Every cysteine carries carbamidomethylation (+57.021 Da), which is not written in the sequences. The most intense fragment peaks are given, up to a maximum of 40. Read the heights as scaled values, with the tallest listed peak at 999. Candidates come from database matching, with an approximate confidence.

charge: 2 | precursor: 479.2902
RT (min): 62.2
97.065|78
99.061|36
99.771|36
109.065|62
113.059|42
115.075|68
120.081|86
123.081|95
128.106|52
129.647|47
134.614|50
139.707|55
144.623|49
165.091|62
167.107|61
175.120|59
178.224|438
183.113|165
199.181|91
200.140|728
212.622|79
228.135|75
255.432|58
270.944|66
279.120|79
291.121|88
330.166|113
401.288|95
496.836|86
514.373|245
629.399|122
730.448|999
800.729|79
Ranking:
1) NITDIILR - confident
Elemental formula: C42H76N12O13; Calculated monoisotopic mass: 956.5655 Da; Precursor mass error: +0.4 ppm; Intensity explained: 54%; Backbone bonds with an ion: 5 of 7; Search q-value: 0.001; Protein match: Uncharacterized protein (PBANKA_0310500, A0A509ADE5); Position in protein: 1959-1966; Organism: Plasmodium berghei; Order not fixed by the main ion series: N1-I2
Identified fragments:
175.120 → y1
200.140 → a2
228.135 → b2
330.166 → internal-ITD
401.288 → y3
514.373 → y4
629.399 → y5
730.448 → y6

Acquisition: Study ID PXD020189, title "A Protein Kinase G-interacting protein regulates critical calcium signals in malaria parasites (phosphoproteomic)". Origin (species): Plasmodium berghei ANKA. Sample details: strain: ANKA. Proteins were proteolysed with trypsin. The measurements were made on Orbitrap Fusion Lumos.